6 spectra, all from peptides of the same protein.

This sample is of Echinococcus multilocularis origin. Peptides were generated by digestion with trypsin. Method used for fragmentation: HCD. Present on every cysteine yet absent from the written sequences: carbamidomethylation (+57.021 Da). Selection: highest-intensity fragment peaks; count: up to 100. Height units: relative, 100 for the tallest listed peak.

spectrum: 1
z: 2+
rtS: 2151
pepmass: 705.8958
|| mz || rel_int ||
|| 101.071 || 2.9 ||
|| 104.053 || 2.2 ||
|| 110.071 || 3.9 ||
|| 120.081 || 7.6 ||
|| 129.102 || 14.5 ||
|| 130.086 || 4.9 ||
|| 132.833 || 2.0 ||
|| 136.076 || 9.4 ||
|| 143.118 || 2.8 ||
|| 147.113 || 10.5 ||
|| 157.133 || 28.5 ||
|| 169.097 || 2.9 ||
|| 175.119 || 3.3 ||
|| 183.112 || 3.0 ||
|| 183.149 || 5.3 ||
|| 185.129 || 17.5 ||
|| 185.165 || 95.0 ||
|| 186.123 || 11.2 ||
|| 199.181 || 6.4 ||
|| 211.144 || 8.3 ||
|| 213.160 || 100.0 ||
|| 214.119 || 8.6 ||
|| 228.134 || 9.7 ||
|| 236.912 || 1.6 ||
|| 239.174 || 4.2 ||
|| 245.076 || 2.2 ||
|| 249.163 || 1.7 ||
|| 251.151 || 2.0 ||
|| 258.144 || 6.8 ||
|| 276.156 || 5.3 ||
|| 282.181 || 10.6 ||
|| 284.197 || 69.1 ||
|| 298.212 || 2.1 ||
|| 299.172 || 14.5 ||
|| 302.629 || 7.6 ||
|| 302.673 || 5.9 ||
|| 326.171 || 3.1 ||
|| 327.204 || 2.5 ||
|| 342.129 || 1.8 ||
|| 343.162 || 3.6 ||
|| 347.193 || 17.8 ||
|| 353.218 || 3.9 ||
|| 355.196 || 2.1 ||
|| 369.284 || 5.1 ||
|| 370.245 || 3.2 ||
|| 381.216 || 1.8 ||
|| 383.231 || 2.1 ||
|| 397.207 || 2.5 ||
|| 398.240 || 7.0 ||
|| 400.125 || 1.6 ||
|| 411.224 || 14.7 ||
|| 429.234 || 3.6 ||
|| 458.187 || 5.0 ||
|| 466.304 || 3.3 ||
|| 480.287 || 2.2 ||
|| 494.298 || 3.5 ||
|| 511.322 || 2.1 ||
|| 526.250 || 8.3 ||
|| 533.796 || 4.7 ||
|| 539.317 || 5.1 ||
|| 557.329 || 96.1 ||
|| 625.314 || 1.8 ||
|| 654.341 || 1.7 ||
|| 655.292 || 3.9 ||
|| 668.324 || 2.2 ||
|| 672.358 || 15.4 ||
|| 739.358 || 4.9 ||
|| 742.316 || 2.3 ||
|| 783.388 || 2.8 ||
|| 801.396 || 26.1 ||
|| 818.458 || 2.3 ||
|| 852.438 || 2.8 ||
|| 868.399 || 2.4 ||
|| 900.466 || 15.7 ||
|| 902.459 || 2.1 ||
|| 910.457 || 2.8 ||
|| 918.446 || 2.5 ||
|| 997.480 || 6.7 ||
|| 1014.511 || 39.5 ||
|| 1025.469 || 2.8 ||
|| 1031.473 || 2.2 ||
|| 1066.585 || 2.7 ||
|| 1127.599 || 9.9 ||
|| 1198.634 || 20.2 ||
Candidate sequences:
#1 VIAINVEDPLAEK	confident
Peak labels:
y1: 147.113
y2: 276.156
y3: 347.193
y5: 557.329
y6: 672.358
y7: 801.396
y8: 900.466
y9: 1014.511
y10: 1127.599
y11: 1198.634
b2: 213.160
b3: 284.197
b5: 511.322
y1-H2O: 129.102
y1-NH3: 130.086
y2-H2O: 258.144
y5-H2O: 539.317
y6-H2O: 654.341
y7-H2O: 783.388
y9-NH3: 997.480
b5-NH3: 494.298
a2: 185.165
IA-CO internal: 157.133
PL-CO internal: 183.149
IA internal: 185.129
NV-CO internal: 186.123
PL internal: 211.144
NV internal: 214.119
IN internal: 228.134
ED internal: 245.076
PLA internal: 282.181
IAI internal: 298.212
AIN internal: 299.172
DPL internal: 326.171
INV internal: 327.204
EDP internal: 342.129
NVE internal: 343.162
DPLA internal: 397.207
AINV internal: 398.240
PLAE internal: 411.224
NVED internal: 458.187

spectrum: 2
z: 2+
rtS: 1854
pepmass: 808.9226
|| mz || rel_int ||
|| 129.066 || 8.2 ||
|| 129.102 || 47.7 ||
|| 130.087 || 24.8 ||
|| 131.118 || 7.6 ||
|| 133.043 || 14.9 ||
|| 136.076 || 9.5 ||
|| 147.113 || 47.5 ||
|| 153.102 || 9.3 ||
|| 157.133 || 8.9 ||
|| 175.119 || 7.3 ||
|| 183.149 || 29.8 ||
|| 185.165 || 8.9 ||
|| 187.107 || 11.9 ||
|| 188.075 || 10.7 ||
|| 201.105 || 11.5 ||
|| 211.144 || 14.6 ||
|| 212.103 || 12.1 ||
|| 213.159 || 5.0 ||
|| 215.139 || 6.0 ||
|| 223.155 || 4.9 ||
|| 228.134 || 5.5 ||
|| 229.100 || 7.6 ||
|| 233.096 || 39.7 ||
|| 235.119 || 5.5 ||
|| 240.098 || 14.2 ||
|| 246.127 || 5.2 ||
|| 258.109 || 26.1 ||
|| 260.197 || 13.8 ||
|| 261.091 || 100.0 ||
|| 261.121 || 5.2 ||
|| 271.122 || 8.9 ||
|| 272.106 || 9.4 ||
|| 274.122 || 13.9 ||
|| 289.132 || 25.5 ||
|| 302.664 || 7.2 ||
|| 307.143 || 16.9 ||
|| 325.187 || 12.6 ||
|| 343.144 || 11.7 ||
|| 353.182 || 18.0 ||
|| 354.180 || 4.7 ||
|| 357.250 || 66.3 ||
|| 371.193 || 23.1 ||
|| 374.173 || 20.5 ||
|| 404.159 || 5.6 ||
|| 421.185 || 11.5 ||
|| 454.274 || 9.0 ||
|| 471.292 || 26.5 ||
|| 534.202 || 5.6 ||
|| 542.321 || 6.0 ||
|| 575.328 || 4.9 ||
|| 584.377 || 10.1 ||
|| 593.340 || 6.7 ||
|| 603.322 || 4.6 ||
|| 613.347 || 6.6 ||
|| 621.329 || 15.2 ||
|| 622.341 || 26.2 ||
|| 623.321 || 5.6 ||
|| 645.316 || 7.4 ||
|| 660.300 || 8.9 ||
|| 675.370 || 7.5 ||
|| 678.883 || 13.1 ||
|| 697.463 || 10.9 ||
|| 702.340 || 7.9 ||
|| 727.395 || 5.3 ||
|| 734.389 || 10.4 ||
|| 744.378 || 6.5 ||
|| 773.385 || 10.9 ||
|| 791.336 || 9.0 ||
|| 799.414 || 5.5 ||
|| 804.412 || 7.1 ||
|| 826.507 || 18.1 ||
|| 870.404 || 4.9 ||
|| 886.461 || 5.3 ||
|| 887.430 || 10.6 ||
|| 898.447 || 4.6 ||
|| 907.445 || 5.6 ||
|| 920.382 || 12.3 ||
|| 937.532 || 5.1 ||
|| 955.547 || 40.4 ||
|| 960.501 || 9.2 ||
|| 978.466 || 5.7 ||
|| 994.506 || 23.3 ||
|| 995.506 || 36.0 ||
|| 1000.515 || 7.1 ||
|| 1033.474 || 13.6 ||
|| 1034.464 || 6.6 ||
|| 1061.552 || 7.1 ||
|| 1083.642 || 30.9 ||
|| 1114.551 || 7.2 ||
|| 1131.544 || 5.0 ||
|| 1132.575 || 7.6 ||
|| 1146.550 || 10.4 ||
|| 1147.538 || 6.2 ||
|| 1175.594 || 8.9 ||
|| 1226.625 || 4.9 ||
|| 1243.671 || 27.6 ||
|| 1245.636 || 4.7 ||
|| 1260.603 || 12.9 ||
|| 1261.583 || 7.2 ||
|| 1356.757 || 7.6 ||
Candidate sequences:
#1 MEICKEELLNPIK	confident
Peak labels:
y1: 147.113
y2: 260.197
y3: 357.250
y4: 471.292
y5: 584.377
y6: 697.463
y7: 826.507
y8: 955.547
y9: 1083.642
y9²⁺: 542.321
y10: 1243.671
y10²⁺: 622.341
y11: 1356.757
y11²⁺: 678.883
b2: 261.091
b3: 374.173
b4: 534.202
b6: 791.336
b7: 920.382
b8: 1033.474
b9: 1146.550
b10: 1260.603
y1-H2O: 129.102
y1-NH3: 130.087
y8-H2O: 937.532
y12-H2O²⁺: 734.389
a2: 233.096
PI-CO internal: 183.149
PI internal: 211.144
NP internal: 212.103
LN internal: 228.134
IC-CO internal: 246.127
IC internal: 274.122
CK internal: 289.132
LNP internal: 325.187
imm(C(cam)): 133.043

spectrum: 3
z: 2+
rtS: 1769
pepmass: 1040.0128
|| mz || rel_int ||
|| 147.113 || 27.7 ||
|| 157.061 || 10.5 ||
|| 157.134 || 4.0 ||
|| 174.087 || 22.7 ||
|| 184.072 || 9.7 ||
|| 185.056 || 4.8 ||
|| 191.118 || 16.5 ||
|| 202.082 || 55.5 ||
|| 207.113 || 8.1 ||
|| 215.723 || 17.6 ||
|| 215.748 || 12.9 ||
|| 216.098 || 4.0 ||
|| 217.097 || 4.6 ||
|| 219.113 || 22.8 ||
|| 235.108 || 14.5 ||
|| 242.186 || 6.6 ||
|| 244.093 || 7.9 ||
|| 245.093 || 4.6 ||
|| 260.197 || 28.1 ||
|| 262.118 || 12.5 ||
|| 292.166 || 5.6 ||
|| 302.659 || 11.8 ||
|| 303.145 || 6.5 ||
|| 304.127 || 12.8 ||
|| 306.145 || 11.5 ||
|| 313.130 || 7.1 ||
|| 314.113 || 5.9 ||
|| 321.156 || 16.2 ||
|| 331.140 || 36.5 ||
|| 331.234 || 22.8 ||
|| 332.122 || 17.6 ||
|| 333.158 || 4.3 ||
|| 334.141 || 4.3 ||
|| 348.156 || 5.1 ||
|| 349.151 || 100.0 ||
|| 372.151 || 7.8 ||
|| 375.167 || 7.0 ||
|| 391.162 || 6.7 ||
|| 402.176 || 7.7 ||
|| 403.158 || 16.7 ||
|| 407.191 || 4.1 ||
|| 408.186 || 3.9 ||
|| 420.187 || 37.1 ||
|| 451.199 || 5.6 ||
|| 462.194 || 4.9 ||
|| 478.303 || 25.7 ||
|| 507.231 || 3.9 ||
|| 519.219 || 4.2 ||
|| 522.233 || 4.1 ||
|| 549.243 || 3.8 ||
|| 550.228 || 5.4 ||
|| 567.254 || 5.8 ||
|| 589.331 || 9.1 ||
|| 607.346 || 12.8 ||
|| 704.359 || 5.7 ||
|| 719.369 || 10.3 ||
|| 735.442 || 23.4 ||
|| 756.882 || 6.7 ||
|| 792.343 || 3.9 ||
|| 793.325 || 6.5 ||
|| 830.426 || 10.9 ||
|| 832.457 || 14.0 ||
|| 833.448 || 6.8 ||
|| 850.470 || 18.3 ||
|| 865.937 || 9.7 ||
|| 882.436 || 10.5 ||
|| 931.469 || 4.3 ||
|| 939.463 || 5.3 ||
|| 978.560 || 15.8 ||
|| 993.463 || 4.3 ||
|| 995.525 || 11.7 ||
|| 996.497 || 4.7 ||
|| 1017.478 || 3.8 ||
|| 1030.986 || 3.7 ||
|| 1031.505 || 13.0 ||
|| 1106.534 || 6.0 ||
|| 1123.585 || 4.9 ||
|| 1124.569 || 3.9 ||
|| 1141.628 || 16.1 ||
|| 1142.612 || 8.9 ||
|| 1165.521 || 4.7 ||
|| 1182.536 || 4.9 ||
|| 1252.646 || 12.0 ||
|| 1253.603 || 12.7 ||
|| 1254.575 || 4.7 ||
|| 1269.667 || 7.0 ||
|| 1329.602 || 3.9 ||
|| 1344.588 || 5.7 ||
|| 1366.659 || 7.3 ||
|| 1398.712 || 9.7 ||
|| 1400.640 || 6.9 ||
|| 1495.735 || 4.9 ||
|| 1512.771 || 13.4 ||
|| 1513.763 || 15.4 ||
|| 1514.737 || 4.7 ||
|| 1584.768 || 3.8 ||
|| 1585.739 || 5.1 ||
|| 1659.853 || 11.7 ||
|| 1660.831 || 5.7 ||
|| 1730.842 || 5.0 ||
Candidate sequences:
#1 NSFAFNEQYKDKEFALK	confident
Peak labels:
y1: 147.113
y2: 260.197
y3: 331.234
y4: 478.303
y5: 607.346
y6: 735.442
y7: 850.470
y8: 978.560
y9: 1141.628
y10: 1269.667
y11: 1398.712
y12: 1512.771
y12²⁺: 756.882
y13: 1659.853
y13²⁺: 830.426
y14²⁺: 865.937
y15²⁺: 939.463
b2: 202.082
b3: 349.151
b4: 420.187
b5: 567.254
b11: 1344.588
y2-H2O: 242.186
y5-H2O: 589.331
y7-H2O: 832.457
y7-NH3: 833.448
y10-NH3: 1252.646
y12-NH3: 1495.735
b2-H2O: 184.072
b2-NH3: 185.056
b3-H2O: 331.140
b3-NH3: 332.122
b4-H2O: 402.176
b4-NH3: 403.158
b5-H2O: 549.243
b5-NH3: 550.228
b7-H2O: 792.343
b7-NH3: 793.325
a2: 174.087
a3: 321.156
prec-NH3²⁺: 1031.505
FA-CO internal: 191.118
SF-CO internal: 207.113
NE-CO internal: 216.098
SF-H2O internal: 217.097
FA internal: 219.113
SF internal: 235.108
NE internal: 244.093
FN internal: 262.118
YK internal: 292.166
SFA internal: 306.145
AFN internal: 333.158
EFA internal: 348.156
NEQ internal: 372.151
FNE internal: 391.162
YKD internal: 407.191
FNEQ internal: 519.219
y12 isotope: 1513.763

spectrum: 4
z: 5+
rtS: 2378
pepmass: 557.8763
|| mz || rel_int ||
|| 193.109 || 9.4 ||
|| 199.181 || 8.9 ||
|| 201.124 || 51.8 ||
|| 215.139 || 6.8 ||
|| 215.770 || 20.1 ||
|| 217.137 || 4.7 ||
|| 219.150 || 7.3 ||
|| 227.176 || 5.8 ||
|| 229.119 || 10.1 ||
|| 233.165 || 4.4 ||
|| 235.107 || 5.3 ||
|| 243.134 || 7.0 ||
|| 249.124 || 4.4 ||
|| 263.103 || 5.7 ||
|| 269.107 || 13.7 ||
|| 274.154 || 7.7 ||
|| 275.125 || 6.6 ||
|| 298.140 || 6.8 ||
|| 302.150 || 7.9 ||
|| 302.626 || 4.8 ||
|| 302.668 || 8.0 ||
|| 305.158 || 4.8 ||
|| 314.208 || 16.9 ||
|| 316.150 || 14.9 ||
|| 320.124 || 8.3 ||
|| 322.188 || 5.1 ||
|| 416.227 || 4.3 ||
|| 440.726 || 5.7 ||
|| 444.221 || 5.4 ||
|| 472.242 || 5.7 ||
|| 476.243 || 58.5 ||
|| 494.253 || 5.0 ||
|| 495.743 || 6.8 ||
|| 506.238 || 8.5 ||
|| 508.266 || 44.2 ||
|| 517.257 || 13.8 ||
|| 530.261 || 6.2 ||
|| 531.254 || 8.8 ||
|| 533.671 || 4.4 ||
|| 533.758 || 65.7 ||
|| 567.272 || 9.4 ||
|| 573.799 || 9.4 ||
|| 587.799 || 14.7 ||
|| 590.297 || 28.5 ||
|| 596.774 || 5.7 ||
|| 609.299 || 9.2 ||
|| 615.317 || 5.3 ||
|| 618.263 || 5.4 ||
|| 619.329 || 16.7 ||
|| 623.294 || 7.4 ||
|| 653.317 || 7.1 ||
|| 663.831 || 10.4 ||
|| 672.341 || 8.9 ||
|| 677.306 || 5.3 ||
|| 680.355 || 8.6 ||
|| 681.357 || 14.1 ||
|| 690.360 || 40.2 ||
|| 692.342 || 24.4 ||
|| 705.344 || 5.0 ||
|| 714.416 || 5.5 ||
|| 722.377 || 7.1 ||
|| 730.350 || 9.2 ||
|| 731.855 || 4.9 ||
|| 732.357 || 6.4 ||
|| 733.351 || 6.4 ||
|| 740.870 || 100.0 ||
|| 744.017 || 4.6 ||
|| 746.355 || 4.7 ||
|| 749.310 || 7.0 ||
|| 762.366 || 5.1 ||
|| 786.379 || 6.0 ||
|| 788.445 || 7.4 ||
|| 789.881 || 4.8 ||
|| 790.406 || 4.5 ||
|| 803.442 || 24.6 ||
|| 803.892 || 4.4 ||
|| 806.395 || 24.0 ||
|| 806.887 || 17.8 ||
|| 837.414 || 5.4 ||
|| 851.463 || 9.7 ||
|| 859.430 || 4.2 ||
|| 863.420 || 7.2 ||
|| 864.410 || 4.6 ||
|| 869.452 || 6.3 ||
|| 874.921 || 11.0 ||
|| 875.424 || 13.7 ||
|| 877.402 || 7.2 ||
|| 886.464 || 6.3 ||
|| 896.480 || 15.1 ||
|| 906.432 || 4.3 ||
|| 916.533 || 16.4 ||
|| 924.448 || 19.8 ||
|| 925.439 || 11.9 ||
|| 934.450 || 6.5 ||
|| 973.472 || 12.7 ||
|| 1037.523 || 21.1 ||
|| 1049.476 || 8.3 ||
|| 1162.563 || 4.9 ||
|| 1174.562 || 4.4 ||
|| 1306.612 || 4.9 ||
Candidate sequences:
#1 LSDIKDVEHHMPGFLDATRDWFR	confident
Peak labels:
y2: 322.188
y3: 508.266
y4: 623.294
y6²⁺: 440.726
y7²⁺: 476.243
y8²⁺: 533.758
y9²⁺: 590.297
y10²⁺: 663.831
y11²⁺: 692.342
y12²⁺: 740.870
y12³⁺: 494.253
y13²⁺: 806.395
y14²⁺: 874.921
y17³⁺: 705.344
y19³⁺: 786.379
b2: 201.124
b3: 316.150
b9: 1037.523
b10²⁺: 587.799
b11²⁺: 653.317
b13²⁺: 730.350
b14²⁺: 803.892
y2-NH3: 305.158
y5-NH3: 762.366
y6-NH3: 863.420
y7-NH3: 934.450
y8-NH3: 1049.476
y9-NH3: 1162.563
y12-H2O²⁺: 731.855
y12-NH3²⁺: 732.357
b3-H2O: 298.140
DI internal: 229.119
HM internal: 269.107
HH internal: 275.125
PGF internal: 302.150
DATR internal: 444.221
DIKD internal: 472.242
PGFLD internal: 530.261
y14²⁺ isotope: 875.424

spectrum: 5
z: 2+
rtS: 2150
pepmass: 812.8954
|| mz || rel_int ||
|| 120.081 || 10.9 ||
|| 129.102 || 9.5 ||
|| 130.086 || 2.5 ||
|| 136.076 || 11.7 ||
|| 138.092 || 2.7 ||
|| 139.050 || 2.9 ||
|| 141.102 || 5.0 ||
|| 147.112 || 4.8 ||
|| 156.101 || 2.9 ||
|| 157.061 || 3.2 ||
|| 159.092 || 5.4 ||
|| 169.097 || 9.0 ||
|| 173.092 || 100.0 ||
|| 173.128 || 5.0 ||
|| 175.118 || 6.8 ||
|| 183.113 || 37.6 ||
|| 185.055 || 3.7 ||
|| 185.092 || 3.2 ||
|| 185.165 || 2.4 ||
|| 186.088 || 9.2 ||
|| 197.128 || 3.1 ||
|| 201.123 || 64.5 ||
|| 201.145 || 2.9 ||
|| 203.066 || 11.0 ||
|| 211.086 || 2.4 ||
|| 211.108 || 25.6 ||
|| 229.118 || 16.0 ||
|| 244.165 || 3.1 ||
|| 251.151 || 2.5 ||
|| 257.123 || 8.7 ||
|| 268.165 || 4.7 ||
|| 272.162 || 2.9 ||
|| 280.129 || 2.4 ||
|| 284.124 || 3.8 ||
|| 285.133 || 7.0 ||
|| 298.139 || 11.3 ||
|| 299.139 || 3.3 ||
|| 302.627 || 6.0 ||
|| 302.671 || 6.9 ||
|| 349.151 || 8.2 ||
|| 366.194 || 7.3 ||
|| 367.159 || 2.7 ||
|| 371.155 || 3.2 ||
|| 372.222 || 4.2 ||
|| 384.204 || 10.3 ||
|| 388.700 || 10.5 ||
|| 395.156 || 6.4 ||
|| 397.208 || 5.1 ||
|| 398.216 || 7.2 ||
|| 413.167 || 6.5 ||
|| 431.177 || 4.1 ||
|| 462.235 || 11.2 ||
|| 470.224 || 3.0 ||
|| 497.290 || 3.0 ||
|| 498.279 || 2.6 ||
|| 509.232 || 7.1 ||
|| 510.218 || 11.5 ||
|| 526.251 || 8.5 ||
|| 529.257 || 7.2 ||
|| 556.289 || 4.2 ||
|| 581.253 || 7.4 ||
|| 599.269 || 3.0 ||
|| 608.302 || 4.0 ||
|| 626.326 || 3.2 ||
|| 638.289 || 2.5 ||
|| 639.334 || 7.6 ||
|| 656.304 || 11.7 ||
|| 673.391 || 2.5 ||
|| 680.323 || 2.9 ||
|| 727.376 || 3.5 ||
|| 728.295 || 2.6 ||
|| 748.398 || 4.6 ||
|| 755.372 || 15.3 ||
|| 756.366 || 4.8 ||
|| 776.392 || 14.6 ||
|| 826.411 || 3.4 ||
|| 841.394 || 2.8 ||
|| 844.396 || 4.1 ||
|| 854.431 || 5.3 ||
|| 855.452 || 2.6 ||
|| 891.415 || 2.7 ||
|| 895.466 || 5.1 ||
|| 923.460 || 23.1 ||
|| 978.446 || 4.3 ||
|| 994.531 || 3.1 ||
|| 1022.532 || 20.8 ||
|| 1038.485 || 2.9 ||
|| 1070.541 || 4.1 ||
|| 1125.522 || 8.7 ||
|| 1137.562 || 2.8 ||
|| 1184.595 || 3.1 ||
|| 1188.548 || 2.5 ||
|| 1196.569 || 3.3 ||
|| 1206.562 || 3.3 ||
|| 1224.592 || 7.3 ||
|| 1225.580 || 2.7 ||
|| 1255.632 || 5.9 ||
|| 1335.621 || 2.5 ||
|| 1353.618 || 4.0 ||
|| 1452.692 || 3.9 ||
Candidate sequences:
#1 EVSDPAVEEIHFVPG	confident
Peak labels:
y2: 173.092
y3: 272.162
y5: 556.289
b2: 229.118
b4: 431.177
b6: 599.269
b11: 1206.562
b12: 1353.618
b13: 1452.692
b2-H2O: 211.108
b3-H2O: 298.139
b4-H2O: 413.167
b5-H2O: 510.218
b6-H2O: 581.253
b7-H2O: 680.323
b11-H2O: 1188.548
b12-H2O: 1335.621
a2: 201.123
PAV internal: 268.165
DPA internal: 284.124
SDPA internal: 371.155
HFV internal: 384.204
PAVE internal: 397.208
IHF internal: 398.216
IHFV internal: 497.290
EEIH internal: 509.232
PAVEE internal: 526.251
PAVEEI internal: 639.334
imm(F): 120.081

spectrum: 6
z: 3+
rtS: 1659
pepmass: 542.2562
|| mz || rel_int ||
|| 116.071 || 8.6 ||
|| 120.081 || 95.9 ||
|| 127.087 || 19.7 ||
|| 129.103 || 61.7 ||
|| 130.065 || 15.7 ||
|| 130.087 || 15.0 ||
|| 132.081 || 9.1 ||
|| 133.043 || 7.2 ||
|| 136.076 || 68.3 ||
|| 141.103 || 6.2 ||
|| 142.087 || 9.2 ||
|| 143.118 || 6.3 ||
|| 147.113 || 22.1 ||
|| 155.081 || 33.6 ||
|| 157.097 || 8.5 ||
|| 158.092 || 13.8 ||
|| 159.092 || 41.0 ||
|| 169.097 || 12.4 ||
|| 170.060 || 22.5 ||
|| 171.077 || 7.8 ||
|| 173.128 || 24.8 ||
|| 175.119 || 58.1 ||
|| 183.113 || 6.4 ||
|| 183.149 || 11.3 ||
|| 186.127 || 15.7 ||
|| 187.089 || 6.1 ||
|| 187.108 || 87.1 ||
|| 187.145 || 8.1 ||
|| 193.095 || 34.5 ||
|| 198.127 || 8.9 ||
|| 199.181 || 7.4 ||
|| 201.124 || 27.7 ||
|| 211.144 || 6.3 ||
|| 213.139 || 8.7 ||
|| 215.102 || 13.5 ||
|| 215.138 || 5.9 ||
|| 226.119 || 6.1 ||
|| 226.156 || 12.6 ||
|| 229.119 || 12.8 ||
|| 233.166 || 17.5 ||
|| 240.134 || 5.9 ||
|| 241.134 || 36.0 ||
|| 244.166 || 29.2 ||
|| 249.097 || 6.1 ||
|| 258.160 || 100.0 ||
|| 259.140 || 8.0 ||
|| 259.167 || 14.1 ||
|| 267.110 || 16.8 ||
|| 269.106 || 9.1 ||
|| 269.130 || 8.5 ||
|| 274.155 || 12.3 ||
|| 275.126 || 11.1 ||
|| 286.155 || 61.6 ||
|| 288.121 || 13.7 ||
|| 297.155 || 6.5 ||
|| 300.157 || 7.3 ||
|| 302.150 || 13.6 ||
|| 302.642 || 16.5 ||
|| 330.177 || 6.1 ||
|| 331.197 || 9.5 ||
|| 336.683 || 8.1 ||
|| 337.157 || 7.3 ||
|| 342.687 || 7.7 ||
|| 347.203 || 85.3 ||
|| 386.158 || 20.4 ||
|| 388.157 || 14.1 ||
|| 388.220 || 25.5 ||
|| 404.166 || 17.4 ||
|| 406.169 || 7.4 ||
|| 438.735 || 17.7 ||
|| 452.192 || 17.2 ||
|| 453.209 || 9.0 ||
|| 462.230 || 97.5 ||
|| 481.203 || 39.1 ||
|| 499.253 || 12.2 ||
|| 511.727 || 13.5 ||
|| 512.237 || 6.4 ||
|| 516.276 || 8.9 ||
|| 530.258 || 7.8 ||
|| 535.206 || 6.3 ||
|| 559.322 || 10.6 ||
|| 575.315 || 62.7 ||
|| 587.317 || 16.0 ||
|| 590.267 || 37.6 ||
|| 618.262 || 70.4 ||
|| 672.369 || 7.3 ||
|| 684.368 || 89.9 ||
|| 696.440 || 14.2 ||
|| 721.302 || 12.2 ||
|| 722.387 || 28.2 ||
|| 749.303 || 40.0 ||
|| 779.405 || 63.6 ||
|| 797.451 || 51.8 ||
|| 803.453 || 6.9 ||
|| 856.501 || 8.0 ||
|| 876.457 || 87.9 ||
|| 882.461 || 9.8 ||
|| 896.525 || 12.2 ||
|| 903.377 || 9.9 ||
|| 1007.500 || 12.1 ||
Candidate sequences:
#1 DVEHHMPGFLDATR	confident
Peak labels:
y1: 175.119
y3: 347.203
y4: 462.230
y5: 575.315
y6: 722.387
y7: 779.405
y8: 876.457
y8²⁺: 438.735
y9: 1007.500
b2: 215.102
b4: 481.203
b5: 618.262
b6: 749.303
b8: 903.377
b8²⁺: 452.192
y1-NH3: 158.092
y2-NH3: 259.140
y3-NH3: 330.177
a2: 187.108
a4: 453.209
a5: 590.267
PG-CO internal: 127.087
PG internal: 155.081
VE-CO internal: 201.124
VE internal: 229.119
EH-H2O internal: 249.097
EH internal: 267.110
HM internal: 269.106
HH internal: 275.126
DAT internal: 288.121
LDA internal: 300.157
PGF internal: 302.150
EHH-H2O internal: 386.158
EHH internal: 404.166
PGFLD internal: 530.258
EHHM internal: 535.206
imm(F): 120.081

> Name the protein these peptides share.
Inorganic pyrophosphatase (EmuJ_000487400, A0A068Y611).

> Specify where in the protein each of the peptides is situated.
MEICKEELLNPIK (58-70), VIAINVEDPLAEK (156-168), LSDIKDVEHHMPGFLDATRDWFR (169-191), DVEHHMPGFLDATR (174-187), NSFAFNEQYKDKEFALK (202-218), EVSDPAVEEIHFVPG (274-288).

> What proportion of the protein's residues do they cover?
28%, that is 81 of 288 residues.